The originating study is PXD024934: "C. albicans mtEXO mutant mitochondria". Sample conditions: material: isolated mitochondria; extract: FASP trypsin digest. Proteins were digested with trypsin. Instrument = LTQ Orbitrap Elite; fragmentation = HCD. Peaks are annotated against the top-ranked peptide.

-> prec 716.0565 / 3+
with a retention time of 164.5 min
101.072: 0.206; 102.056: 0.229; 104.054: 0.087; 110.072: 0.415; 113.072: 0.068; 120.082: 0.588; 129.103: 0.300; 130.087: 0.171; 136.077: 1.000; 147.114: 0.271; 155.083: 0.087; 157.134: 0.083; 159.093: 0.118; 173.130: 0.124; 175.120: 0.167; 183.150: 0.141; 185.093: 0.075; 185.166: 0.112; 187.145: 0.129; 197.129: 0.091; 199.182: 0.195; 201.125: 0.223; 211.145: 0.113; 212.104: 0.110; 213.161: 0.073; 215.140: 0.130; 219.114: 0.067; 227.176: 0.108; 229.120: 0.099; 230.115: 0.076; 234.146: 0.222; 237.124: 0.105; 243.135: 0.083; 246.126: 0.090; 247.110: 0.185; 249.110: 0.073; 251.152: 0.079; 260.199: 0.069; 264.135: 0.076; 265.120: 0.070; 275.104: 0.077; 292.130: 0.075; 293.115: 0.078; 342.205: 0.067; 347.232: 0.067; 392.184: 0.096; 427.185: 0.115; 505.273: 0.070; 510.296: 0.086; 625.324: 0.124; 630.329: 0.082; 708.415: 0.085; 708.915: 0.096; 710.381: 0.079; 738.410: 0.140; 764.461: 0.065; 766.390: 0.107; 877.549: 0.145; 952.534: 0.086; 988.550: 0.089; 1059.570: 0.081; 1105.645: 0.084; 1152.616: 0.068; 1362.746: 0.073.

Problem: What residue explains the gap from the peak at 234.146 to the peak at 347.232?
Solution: Gap: 113.086 | Match: leucine or isoleucine (L/I) | Residue mass: 113.084

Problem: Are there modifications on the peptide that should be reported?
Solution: None to report.

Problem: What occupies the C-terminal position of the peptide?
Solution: The residue is lysine (K).

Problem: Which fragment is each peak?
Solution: 147.11 -> y1 | 234.15 -> y2 | 347.23 -> y3 | 510.30 -> y4 | 625.32 -> y5 | 738.41 -> y6 | 952.53 -> y8 | 1152.62 -> y10 | 1362.75 -> y12 | 292.13 -> b2 | 129.10 -> y1-H2O | 130.09 -> y1-NH3 | 275.10 -> b2-NH3 | 630.33 -> b5-NH3 | 766.39 -> b6-H2O | 101.07 -> a1 | 264.14 -> a2 | 710.38 -> prec-NH3+++ | 342.21 -> int. LID | 392.18 -> int. IDY | 102.06 -> immonium E | 110.07 -> immonium H | 136.08 -> immonium Y

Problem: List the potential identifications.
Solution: QYEIIHPIAETLIDYLSK (very strong, 99%)

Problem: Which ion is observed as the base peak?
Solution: The ion immonium Y gives the peak at m/z 136.077; it corresponds to the immonium ion of tyrosine.

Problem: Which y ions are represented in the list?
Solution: y1, y2, y3, y4, y5, y6, y8, y10 and y12.